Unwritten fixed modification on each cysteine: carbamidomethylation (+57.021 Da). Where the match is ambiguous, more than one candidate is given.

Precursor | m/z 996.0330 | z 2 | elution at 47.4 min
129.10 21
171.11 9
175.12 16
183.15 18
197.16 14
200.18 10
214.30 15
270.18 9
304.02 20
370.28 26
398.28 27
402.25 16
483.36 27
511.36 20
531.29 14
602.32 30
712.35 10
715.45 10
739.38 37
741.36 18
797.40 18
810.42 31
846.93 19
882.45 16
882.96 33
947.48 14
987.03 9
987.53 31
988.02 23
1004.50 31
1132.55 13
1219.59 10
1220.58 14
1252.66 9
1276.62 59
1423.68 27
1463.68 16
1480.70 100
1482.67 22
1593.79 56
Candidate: KVAVIGFGSQGHAHAENLR [99%]
PTMs: none; Chemical formula: C87H139N29O25; Theoretical neutral mass: 1990.0497 Da; Error: +0.9 ppm; Bonds covered: 16 of 18; From protein: Ketol-acid reductoisomerase (NADP(+)) (ilvC, A0AAI8MPY0); Position in protein: 20-38; Organism: Helicobacter cinaedi; Precursor neutral mass: 1990.051 Da; Residues the ladder does not order: K1-V2, N17-L18
Interpreted peaks:
- int(VA), 171.11
- y1, 175.12
- a2, 200.18
- int(VAV), 270.18
- a4, 370.28
- b4, 398.28
- y3, 402.25
- a5, 483.36
- b5, 511.36
- y4, 531.29
- y5, 602.32
- y13^2, 712.35
- b7, 715.45
- y6, 739.38
- y15^2, 797.40
- y7, 810.42
- y16^2, 846.93
- y17^2, 882.45
- y17^2 M+1, 882.96
- y8, 947.48
- precursor-H2O^2, 987.03
- precursor-NH3^2, 987.53
- y9, 1004.50
- y10, 1132.55
- y11, 1219.59
- y12, 1276.62
- y13, 1423.68
- y14-NH3, 1463.68
- y14, 1480.70
- y15, 1593.79

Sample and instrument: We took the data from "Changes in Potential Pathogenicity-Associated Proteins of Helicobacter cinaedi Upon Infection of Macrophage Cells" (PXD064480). The sample was prepared from Helicobacter cinaedi CCUG 18818 = ATCC BAA-847. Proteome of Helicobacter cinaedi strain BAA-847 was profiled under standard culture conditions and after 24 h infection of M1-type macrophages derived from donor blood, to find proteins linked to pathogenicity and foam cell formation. Proteins were proteolysed with trypsin. Spectra from Q Exactive HF.